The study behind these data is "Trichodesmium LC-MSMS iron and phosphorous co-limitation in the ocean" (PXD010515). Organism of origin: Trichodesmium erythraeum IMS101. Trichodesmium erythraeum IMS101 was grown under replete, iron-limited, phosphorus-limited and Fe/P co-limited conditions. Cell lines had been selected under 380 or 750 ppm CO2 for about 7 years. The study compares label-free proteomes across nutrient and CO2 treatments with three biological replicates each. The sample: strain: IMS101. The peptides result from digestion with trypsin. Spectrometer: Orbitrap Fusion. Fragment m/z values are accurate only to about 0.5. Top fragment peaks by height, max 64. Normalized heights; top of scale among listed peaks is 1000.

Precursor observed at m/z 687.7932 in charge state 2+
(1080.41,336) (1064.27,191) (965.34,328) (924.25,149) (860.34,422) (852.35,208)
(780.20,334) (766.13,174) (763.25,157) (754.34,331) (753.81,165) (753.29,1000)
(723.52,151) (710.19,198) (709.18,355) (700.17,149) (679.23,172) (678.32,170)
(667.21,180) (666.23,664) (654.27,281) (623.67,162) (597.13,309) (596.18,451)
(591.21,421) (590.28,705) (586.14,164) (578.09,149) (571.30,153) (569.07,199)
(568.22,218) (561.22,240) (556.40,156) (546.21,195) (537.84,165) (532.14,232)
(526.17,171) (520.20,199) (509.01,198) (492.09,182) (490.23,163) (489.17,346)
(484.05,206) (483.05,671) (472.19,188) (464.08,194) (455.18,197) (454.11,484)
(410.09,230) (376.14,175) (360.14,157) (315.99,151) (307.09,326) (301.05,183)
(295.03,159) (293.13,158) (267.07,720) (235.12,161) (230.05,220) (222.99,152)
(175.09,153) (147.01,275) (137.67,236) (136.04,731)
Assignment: FFDANNPDFC[+57.0215]K 0.99
Modifications: carbamidomethylation on C10 | Formula: C62H83N15O19S | Calculated mass: 1373.5710 Da | Mass error: +0.6 ppm | Matched intensity: 33% | Cleavages seen: 7 of 10 | Protein match: Flavin-dependent dehydrogenase (Tery_1762, Q114Q2) | Organism: Trichodesmium erythraeum
Ions assigned: 147.01 -> y1; 267.07 -> a2; 295.03 -> b2; 307.09 -> y2; 410.09 -> b3; 454.11 -> y3; 455.18 -> y3 isotope; 483.05 -> y8^2; 578.09 -> b5-NH3; 666.23 -> y5; 667.21 -> y5 isotope; 709.18 -> b6; 710.19 -> b6 isotope; 763.25 -> y6-NH3; 780.20 -> y6; 965.34 -> y8; 1080.41 -> y9